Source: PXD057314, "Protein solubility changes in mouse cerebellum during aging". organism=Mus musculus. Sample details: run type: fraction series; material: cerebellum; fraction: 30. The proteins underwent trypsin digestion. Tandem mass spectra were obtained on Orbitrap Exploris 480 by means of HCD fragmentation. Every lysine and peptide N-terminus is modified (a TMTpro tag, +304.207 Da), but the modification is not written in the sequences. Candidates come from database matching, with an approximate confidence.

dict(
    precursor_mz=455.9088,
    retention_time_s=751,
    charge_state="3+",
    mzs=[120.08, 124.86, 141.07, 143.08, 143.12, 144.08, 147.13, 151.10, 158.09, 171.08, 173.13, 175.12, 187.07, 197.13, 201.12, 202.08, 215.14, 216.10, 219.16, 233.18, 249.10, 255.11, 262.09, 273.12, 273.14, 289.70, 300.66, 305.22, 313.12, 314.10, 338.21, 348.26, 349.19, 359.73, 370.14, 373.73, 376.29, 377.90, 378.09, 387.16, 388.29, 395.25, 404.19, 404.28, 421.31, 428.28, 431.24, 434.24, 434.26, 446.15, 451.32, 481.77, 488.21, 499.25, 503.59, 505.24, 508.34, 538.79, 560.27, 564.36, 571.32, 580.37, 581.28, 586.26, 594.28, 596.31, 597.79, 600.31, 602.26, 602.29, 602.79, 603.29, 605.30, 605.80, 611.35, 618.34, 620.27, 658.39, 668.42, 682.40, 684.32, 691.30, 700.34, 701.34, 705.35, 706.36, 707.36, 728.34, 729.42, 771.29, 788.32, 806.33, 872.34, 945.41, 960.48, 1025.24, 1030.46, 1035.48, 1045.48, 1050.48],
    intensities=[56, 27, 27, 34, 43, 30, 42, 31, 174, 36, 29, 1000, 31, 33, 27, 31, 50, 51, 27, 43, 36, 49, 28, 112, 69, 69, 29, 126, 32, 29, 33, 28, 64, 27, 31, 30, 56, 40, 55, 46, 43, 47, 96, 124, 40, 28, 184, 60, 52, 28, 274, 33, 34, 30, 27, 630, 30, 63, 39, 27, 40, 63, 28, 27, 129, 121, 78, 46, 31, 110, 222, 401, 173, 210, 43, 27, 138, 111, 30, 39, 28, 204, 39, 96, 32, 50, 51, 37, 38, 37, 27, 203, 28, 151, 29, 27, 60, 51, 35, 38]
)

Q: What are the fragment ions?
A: 175.12 y1 +R, 404.19 y3 +ND, 505.24 y4 +T, 620.27 y5 +D, 691.30 y6 +A, 806.33 y7 +D, 404.28 b1 +V, 338.21 b3^2 +RD, 373.73 b4^2 +A, 431.24 b5^2 +D, 481.77 b6^2 +T, 538.79 b7^2 +N, 596.31 b8^2 +D, 158.09 y1-NH3, 273.12 y2-NH3, 387.16 y3-NH3, 488.21 y4-NH3, 602.26 y5-H2O, 788.32 y7-H2O, 945.41 y8-NH3, 658.39 b3-NH3, 729.42 b4-NH3, 376.29 a1, 187.07 int. DA, 216.10 int. TN, 446.15 int. DTND, 305.22 cleaved tag

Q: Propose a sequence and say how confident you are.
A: VRDADTNDR (prob. 99%)